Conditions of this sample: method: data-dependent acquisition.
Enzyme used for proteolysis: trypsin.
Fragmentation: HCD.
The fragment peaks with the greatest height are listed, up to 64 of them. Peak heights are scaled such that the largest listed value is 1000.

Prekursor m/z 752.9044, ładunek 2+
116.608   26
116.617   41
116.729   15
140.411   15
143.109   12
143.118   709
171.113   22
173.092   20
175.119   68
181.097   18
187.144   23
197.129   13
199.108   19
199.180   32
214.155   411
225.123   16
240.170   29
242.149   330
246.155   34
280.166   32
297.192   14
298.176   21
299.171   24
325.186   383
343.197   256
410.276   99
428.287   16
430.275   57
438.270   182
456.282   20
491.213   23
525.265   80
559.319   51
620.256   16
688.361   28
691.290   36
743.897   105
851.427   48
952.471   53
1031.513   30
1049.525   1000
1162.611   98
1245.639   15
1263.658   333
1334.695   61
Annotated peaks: y1 +R at 175.119, y2 +A at 246.155, y4 +AI at 430.275, y5 +E at 559.319, y6 +E at 688.361, y7 +Y at 851.427, y8 +T at 952.471, y9 +P at 1049.525, y9(2+) at 525.265, y10 +L at 1162.611, y11 +T at 1263.658, y12 +A at 1334.695, b1 +[Carbamidomethyl]-L at 171.113, b2 +A at 242.149, b3 +T at 343.197, b4 +L at 456.282, y9-H2O at 1031.513, y11-H2O at 1245.639, b3-H2O at 325.186, b4-H2O at 438.270, a1 at 143.118, a2 at 214.155, a4 at 428.287, precursor-H2O(2+) at 743.897, int AT at 173.092, int PT-H2O at 181.097, int PT at 199.108, int PTYE at 491.213, int PTYEE at 620.256, int PTYEEA at 691.290
Best hit: [Carbamidomethyl]-LATLPTYEEAIAR (80%)
Precursor neutral mass: 1503.794 Da